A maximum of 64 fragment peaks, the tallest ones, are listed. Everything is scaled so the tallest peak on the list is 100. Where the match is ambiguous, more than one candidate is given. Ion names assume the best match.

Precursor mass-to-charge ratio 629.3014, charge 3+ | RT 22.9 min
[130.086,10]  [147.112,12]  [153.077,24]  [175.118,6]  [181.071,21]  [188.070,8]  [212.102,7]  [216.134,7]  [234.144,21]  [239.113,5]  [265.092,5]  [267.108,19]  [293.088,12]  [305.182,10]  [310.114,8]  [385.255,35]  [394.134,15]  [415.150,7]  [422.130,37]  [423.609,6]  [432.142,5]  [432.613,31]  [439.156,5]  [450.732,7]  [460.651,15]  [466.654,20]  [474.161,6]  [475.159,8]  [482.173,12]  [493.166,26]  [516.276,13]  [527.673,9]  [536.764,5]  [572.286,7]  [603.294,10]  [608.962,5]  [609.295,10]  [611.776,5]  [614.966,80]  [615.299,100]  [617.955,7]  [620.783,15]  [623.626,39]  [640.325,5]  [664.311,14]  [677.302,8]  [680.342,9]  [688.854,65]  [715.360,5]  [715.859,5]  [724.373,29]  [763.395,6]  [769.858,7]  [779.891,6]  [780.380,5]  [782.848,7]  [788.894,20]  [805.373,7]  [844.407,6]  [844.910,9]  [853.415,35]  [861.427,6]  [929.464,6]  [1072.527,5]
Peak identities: 147.112 is y1+, 234.144 is y2+, 305.182 is y3+, 516.276 is y5+, 929.464 is y9+, 640.325 is y12++, 688.854 is y13++, 724.373 is y14++, 788.894 is y15++, 853.415 is y16++, 181.071 is b1+, 310.114 is b2+, 439.156 is b3+, 130.086 is y1-NH3+, 216.134 is y2-H2O+, 680.342 is y13-NH3++, 715.360 is y14-H2O++, 715.859 is y14-NH3++, 779.891 is y15-H2O++, 780.380 is y15-NH3++, 844.407 is y16-H2O++, 677.302 is b12-NH3++, 782.848 is b14-NH3++, 153.077 is a1+, 623.626 is prec-NH3+++, 212.102 is internal NP, 844.910 is y16-H2O++ isotope
Best match: (carb)-HEEAPGHRPTTNPNASK
Certainty: high
Elemental formula: C77H120N28O28
Precursor mass error: -0.2 ppm
Share of listed intensity explained: 41%
Backbone bonds with an ion: 10 of 16
From protein: Cysteine and glycine-rich protein 1 (CSRP1, P21291)
Protein positions: 92-108
Organism: Homo sapiens

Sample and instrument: The sample material stems from Homo sapiens. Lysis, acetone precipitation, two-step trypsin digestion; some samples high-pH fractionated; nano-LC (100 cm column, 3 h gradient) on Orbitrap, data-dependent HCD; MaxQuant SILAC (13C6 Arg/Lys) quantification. Sample details: strain: HCA2-hTert; material: primary fibroblasts; genotype: wild type; treatment: heavy SILAC labeling (13C6 Arg, 13C6 Lys); time: 4 days of labeling; medium: SILAC MEM with 15% dialyzed FBS; setting: confluent quiescent culture; fraction: 2. The protease used was trypsin. Fragmentation was carried out by HCD.